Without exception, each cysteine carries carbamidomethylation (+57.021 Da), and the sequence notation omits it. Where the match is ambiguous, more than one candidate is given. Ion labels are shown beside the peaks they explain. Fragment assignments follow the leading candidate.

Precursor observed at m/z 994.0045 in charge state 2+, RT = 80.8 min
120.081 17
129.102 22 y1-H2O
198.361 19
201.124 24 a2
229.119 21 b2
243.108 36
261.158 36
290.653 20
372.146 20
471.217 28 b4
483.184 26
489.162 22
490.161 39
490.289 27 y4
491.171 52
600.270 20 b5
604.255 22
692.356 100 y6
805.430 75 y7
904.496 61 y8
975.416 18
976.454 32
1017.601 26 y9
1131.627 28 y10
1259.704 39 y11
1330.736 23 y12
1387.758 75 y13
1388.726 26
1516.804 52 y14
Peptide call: VENQEGAQNLVISDTELK
Conf.: 99%
Formula: C83H139N23O33 | Precursor error: +2.0 ppm | Share of listed intensity explained: 62% | Protein match: Adenylyl cyclase-associated protein (cap1, Q6YBS2) | Location: 319-336 | Observed mass: 1985.994 Da | Order not shown by the fragments: V1-E2, N3-Q4, S13-D14, T15-K18

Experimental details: The sample material stems from Danio rerio. Cleavage enzyme: trypsin. Setup: Orbitrap Exploris 480, HCD.